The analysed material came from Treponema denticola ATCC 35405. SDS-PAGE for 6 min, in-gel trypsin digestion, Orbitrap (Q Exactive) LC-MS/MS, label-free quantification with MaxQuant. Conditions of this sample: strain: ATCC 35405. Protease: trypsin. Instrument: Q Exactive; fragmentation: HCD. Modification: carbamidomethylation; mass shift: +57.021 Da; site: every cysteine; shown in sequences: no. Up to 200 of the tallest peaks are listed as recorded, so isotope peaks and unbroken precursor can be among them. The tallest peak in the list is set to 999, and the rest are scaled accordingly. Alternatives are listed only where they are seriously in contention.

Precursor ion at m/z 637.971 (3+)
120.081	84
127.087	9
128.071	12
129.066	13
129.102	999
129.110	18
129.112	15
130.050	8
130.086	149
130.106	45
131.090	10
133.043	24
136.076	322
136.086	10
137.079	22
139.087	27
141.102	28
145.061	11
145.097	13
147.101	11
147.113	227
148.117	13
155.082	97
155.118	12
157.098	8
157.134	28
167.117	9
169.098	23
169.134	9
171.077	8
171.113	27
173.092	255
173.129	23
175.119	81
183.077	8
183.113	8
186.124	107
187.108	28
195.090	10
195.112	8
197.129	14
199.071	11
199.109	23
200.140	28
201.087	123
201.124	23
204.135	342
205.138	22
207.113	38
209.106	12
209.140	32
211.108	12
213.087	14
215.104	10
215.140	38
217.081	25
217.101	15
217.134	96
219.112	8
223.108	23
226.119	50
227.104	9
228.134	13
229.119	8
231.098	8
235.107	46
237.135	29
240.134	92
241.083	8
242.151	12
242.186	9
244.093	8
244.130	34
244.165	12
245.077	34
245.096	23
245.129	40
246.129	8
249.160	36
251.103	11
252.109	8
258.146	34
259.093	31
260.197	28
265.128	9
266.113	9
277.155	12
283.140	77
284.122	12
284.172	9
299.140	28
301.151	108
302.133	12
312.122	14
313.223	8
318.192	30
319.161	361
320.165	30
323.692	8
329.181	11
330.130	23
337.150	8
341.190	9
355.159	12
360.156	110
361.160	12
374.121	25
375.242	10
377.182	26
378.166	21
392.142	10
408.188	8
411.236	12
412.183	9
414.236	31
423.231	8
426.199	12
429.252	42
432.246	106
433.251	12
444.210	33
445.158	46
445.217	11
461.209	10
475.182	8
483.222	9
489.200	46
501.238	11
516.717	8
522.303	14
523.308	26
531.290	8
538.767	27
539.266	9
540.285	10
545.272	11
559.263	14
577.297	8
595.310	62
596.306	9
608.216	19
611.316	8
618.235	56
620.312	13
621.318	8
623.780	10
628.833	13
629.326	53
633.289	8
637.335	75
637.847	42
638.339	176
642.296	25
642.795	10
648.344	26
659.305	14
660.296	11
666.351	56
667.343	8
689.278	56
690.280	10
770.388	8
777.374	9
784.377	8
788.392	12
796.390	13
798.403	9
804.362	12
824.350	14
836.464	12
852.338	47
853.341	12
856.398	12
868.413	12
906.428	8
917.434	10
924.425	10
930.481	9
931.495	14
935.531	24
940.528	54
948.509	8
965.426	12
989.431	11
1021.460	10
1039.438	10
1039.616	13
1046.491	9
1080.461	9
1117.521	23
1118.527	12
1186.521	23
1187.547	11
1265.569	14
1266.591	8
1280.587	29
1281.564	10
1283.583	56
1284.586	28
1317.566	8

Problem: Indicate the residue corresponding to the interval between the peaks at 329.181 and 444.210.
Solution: The distance between the peaks is 115.029, which fits the residue mass of aspartate (D), 115.027.

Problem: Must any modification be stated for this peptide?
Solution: Yes, it bears deamidation on N15.

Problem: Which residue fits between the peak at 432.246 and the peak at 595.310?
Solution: The gap is 163.064, which matches tyrosine (Y), residue mass 163.063.

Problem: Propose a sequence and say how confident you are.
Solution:
* AEKDGKPFDEEAYIN(+0.98)GK, probability 99%

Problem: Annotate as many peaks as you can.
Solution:
y1-H2O	129.10
y3	319.16
y2	204.14
immonium Y	136.08
a2	173.09
y1	147.11
y1-NH3	130.09
b2	201.09
internal PFD	360.16
y3-H2O	301.15
y2-H2O	186.12
y4	432.25
internal PF-CO	217.13
internal EK-H2O	240.13
immonium F	120.08
y5	595.31
y6	666.35
y11	1283.58
internal PFDEEA	689.28
b6	629.33
internal PFDE	489.20
internal DEEA	445.16
internal AY	235.11
internal PF	245.13
internal AY-CO	207.11
internal YI-CO	249.16
internal KD	244.13
internal EK	258.15
internal DE	245.08
b4	444.21
internal EE	259.09
y4-H2O	414.24
y3 iso1	320.17
y11 iso1	1284.59
y2-NH3	187.11
internal DEE	374.12
y11 2+	642.30
internal DE-CO	217.08
y10	1186.52
internal IN(+0.98)-CO	201.12
internal EEA	330.13
b10	1117.52
y2 iso1	205.14
immonium Y iso1	137.08
y11-H2O	1265.57
b12 2+	659.31
b10 2+	559.26
internal EEA-H2O	312.12
y1 iso1	148.12
b10 iso1	1118.53
internal YI	277.16
y3-NH3	302.13
b4-H2O	426.20
y4 iso1	433.25
internal PFD iso1	361.16
b4 iso1	445.22
b3	329.18
y8	924.43
internal PFDEEA iso1	690.28
b11 2+	623.78
y1-NH3 iso1	131.09
y11 2+ iso1	642.80
b5-H2O	483.22
y7-H2O	777.37
y8-H2O	906.43
b2-H2O	183.08
y11-H2O 2+	633.29
internal IN(+0.98)	229.12
b6-H2O	611.32
internal EE-H2O	241.08
internal EE-CO	231.10

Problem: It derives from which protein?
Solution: Phosphoglycerate kinase (pgk, P62421), residues 74 to 90.

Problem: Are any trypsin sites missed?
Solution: Missed cleavages: 1; C-terminal to K3.

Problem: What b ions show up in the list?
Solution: b2, b3, b4, b6, b10, b11 and b12.

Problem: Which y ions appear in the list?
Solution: y1, y2, y3, y4, y5, y6, y8, y10 and y11.